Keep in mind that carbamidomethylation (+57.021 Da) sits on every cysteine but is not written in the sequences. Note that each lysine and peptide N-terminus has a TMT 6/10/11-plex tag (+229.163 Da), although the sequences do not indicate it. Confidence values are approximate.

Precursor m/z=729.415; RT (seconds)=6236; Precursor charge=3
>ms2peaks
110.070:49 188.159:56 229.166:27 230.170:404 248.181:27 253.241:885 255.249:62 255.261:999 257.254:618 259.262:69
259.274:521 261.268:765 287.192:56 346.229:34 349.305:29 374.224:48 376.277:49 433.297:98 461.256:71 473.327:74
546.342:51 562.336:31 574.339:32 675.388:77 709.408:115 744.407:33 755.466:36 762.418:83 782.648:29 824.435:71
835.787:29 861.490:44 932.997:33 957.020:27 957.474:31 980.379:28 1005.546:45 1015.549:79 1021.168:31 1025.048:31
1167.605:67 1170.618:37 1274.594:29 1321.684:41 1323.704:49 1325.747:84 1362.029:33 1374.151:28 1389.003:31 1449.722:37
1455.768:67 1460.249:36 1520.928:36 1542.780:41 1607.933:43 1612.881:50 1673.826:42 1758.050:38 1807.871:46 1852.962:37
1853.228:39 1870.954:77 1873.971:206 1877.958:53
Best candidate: GSSLTSVGSKDFEGK - probable
PTMs: only the fixed ones
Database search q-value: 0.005
Source protein: NADH dehydrogenase (Ubiquinone) Fe-S protein 6 (MGAL_10B018221, A0A8B6BV15)
Protein positions: 22-36
Species: Mytilus galloprovincialis
Specificity: one end was not made by the enzyme
Peak annotations: 230.170 tag ion | 287.192 b(1) | 346.229 a(2) | 374.224 b(2) | 376.277 y(1) | 433.297 y(2) | 461.256 b(3) | 546.342 a(4) | 562.336 y(3) | 574.339 b(4) | 675.388 b(5) | 709.408 y(4) | 744.407 b(6)-H2O | 762.418 b(6) | 824.435 y(5) | 861.490 b(7) | 1005.546 b(9) | 1325.747 y(8) | 1612.881 y(11)

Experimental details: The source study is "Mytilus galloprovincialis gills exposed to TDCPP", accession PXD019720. The material is from Mytilus galloprovincialis. Cleavage enzyme: trypsin. The mass spectrometer used for acquisition was LTQ Orbitrap Elite.